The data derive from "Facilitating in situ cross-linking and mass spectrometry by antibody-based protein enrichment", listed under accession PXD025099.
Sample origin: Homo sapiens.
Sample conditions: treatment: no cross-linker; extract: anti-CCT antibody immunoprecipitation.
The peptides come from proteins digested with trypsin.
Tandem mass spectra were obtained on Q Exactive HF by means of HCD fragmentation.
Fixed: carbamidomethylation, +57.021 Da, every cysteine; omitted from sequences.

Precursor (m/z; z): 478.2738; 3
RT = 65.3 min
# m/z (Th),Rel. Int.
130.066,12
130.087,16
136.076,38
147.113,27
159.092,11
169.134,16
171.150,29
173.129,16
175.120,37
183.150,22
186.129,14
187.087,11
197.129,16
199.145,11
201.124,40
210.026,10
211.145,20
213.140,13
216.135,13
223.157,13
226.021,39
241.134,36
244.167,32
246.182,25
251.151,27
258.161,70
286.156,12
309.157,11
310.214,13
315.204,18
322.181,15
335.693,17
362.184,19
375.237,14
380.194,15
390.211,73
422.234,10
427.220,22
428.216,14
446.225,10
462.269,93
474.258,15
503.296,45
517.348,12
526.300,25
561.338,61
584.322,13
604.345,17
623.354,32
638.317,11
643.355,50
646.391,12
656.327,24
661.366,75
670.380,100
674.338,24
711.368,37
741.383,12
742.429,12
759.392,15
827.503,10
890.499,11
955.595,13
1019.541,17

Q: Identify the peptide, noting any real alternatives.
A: {"VVSKEESIVSSLR": "near certain"}

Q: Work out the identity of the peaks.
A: 175.12 -> y(1), 375.24 -> y(3), 462.27 -> y(4), 561.34 -> y(5), 890.50 -> y(8), 1019.54 -> y(9), 199.15 -> b(2), 759.39 -> b(7), 741.38 -> b(7)-H2O, 171.15 -> a(2)

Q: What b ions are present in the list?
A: b2 and b7.

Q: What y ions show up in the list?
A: y1, y3, y4, y5, y8 and y9.